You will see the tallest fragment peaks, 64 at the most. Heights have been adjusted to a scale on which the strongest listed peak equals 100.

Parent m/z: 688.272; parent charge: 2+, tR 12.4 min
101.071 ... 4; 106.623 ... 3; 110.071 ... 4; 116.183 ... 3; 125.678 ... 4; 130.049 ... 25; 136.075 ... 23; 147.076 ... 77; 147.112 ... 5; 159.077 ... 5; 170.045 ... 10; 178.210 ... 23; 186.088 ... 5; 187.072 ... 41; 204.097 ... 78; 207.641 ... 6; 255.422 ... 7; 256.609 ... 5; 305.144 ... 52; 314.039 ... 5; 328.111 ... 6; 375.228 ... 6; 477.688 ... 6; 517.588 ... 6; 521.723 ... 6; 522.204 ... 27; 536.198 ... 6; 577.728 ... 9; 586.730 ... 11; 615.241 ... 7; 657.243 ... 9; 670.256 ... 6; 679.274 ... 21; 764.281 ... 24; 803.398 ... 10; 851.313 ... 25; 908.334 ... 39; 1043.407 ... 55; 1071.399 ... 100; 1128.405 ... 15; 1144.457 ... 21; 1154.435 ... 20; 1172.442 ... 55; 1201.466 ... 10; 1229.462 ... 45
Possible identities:
1) ASC[+57.0215]RC[+57.0215]ESGYTGQ, probability 99%
Modifications: carbamidomethylation on C3 and carbamidomethylation on C5 | Chemical formula: C52H82N18O22S2 | Explained intensity: 82% | Backbone bonds with an ion: 7 of 11 | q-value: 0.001 | Cleavage: one end was not made by the enzyme | Order taken from the database: A1-S2, C3-E6
Peak labels:
1071.399,b9
204.097,y2
147.076,y1
1172.442,b10
1043.407,a9
305.144,y3
1229.462,b11
187.072,y2-NH3
908.334,b8
851.313,b7
130.049,y1-NH3
764.281,b6
136.075,imm. Y
679.274,parent-H2O²⁺
1144.457,a10
1154.435,b10-H2O
586.730,b10²⁺
1201.466,a11
577.728,b10-H2O²⁺
615.241,b11²⁺
536.198,b9²⁺
159.077,b2
186.088,y2-H2O
101.071,imm. Q

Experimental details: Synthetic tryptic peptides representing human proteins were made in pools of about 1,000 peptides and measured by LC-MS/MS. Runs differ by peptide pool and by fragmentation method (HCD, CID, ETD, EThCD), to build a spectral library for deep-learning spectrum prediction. Experimental condition: run type: standard; material: synthetic tryptic peptide pool. Precursors were fragmented using HCD; instrument: Orbitrap Fusion ETD. No biological sample was used; the peptides were synthesised.